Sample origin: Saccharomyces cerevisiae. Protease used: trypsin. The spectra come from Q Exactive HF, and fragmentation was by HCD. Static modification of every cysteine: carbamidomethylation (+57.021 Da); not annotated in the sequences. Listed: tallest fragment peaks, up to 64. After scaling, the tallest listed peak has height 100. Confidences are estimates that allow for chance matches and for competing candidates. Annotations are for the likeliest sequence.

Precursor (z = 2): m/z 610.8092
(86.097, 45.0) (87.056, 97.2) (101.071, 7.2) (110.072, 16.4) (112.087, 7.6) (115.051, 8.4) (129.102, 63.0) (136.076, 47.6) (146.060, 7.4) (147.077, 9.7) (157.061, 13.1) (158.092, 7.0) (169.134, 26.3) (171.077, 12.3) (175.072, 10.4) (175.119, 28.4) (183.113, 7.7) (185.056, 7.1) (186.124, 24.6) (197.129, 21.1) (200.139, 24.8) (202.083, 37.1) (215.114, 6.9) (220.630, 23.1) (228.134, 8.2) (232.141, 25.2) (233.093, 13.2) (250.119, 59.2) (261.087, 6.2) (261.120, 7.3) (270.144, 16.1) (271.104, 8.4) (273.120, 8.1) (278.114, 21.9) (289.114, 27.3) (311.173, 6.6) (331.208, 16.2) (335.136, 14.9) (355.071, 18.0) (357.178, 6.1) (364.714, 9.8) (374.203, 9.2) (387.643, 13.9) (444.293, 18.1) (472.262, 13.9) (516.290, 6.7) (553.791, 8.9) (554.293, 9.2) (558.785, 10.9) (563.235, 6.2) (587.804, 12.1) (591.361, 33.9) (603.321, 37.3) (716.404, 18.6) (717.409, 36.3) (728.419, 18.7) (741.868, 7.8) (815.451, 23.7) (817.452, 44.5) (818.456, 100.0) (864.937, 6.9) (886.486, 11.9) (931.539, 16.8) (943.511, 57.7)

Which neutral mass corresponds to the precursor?
In daltons, 1219.604, from (m/z − 1.00728) × 2.

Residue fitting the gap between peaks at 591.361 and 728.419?
Measured gap 137.058 versus residue mass 137.059: a match to histidine (H).

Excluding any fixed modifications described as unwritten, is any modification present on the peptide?
No, there is none to report.

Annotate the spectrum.
y1 +R 175.119
y2 +G 232.141
y3 +V 331.208
y4 +I 444.293
y5 +F 591.361
y6 +H 728.419
y6^2 364.714
y7 +S 815.451
y8 +A 886.486
y9 +G 943.511
y9^2 472.262
y10^2 +Y 553.791
b2 +NY 278.114
b3 +G 335.136
y1-17 158.092
y2-17 215.114
b2-17 261.087
a1 87.056
a2 250.119
imm L/I 86.097
imm H 110.072
imm R-17 112.087
imm Y 136.076
y10^2+i 554.293

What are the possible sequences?
NYGASHFIVGR
Estimated confidence: probable, 90%

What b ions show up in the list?
b2 and b3.

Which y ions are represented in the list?
y1, y2, y3, y4, y5, y6, y7, y8, y9 and y10.